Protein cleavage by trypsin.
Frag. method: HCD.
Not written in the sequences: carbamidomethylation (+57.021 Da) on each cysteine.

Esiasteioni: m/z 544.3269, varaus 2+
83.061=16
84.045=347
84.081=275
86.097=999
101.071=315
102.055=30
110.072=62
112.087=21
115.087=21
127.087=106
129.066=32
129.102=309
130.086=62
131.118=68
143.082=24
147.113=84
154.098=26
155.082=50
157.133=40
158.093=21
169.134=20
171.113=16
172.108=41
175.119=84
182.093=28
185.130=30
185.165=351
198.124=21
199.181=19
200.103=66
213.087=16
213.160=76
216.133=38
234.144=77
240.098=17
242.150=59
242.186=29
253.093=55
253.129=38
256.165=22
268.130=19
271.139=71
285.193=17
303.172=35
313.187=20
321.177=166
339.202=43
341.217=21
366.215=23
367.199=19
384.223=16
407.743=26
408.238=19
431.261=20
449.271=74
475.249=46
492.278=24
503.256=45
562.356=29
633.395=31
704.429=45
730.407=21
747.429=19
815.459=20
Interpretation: (carb)-VLQAALKSSK
Confidence: probable, 90%
Modifications: carbamylation on the N-terminus
Precursor error: -0.4 ppm
Neutral mass: 1086.639 Da
Matched peaks:
* 86.10 = imm(L/I)
* 84.05 = imm(Q-NH3)
* 101.07 = imm(Q)
* 129.10 = y(1)-H2O+
* 84.08 = imm(K-NH3)
* 321.18 = y(3)+
* 147.11 = y(1)+
* 234.14 = y(2)+
* 449.27 = y(4)+
* 271.14 = internal QAA
* 130.09 = y(1)-NH3+
* 704.43 = y(7)+
* 216.13 = y(2)-H2O+
* 633.40 = y(6)+
* 562.36 = y(5)+
* 407.74 = y(8)-H2O++
* 143.08 = b(1)+
* 366.22 = b(3)-H2O+
* 256.17 = b(2)+
* 115.09 = a(1)+
* 313.19 = internal LQA
* 431.26 = y(4)-H2O+
* 815.46 = y(8)-NH3+
* 367.20 = b(3)-NH3+
* 408.24 = y(8)-NH3++
* 384.22 = b(3)+